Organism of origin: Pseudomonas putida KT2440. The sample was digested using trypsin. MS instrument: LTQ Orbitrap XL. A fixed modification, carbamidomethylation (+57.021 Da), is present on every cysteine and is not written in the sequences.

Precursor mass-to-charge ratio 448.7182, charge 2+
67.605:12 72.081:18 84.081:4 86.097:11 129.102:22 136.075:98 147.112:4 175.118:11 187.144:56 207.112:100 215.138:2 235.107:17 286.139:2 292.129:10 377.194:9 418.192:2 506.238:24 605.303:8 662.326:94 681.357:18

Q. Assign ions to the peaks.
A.
- y1, 175.118
- y3, 377.194
- y4, 506.238
- y5, 605.303
- y6, 662.326
- b2, 235.107
- b3, 292.129
- a2, 207.112
- int(GVE), 286.139
- immonium V, 72.081
- immonium Y, 136.075

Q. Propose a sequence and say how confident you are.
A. AYGVEMAR (very high, 99%)

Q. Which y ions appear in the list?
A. y1, y3, y4, y5 and y6.

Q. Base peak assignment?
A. It is a2 at m/z 207.112: the first 2 residues (AY), charge 1+, minus CO.